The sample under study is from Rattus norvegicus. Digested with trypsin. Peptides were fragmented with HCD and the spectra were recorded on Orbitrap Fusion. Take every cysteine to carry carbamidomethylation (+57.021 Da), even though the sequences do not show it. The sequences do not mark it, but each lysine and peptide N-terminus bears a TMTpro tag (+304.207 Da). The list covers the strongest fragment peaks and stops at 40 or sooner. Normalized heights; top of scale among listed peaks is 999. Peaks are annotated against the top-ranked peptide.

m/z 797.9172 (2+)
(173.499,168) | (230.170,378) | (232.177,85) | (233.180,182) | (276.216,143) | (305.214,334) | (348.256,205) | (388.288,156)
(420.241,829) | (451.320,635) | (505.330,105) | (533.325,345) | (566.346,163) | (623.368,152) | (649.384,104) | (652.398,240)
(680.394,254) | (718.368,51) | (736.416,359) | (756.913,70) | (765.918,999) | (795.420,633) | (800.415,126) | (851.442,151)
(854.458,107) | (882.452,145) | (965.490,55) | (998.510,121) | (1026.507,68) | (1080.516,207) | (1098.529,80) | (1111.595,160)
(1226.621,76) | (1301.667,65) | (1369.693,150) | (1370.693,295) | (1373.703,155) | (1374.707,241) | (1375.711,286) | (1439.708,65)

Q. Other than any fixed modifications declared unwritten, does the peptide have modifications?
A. Yes, it is modified: oxidation on M6.

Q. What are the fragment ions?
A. 451.320 y1; 566.346 y2; 800.415 y4; 420.241 b1; 533.325 b2; 680.394 b3; 795.420 b4; 882.452 b5; 649.384 y3-CH4SO; 736.416 y4-CH4SO; 851.442 y5-CH4SO; 998.510 y6-CH4SO; 1111.595 y7-CH4SO; 965.490 b6-CH4SO; 1080.516 b7-CH4SO; 505.330 a2; 652.398 a3; 854.458 a5; 765.918 prec-CH4SO++; 305.214 whole tag

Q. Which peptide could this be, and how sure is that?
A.
#1 DLFDSM[Oxidation]DK	very strong

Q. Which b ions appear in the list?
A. b1, b2, b3, b4 and b5.

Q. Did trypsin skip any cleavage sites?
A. None present.

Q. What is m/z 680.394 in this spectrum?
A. m/z: 680.394 | Ion: b3 | Description: the first 3 residues (DLF), charge 1+